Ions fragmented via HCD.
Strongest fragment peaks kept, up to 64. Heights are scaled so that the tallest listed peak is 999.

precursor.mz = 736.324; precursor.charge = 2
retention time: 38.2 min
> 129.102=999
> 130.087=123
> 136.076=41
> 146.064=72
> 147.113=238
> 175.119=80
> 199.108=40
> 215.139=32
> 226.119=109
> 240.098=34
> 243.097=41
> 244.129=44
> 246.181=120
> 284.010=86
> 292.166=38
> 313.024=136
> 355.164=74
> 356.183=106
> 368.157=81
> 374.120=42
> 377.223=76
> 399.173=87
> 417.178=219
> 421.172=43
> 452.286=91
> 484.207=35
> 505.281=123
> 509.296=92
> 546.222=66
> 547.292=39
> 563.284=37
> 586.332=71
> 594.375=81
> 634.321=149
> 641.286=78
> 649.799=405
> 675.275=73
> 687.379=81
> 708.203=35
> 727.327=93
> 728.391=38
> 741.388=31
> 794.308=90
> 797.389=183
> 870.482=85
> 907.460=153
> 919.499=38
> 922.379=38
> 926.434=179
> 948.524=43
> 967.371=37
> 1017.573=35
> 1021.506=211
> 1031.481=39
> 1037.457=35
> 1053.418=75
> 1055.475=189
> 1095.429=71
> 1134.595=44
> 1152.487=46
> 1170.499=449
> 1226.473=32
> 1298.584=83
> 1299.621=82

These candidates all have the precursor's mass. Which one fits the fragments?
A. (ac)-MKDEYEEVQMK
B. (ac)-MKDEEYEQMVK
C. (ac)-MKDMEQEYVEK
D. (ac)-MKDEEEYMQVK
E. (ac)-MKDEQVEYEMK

B
Ion matches (b and y): 11 for A, 17 for B, 6 for C, 14 for D and 8 for E.

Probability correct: 99%
Peak labels: 147.113 is y1, 246.181 is y2, 377.223 is y3, 505.281 is y4, 634.321 is y5, 797.389 is y6, 926.434 is y7, 1055.475 is y8, 1170.499 is y9, 1298.584 is y10, 649.799 is y10 2+, 417.178 is b3, 546.222 is b4, 675.275 is b5, 967.371 is b7, 1095.429 is b8, 1226.473 is b9, 129.102 is y1-H2O, 130.087 is y1-NH3, 1037.457 is y8-H2O, 1152.487 is y9-H2O, 641.286 is y10-NH3 2+, 399.173 is b3-H2O, 146.064 is a1, 727.327 is precursor-H2O 2+, 244.129 is int. KD, 374.120 is int. DEE, 421.172 is int. YEQ, 136.076 is imm(Y)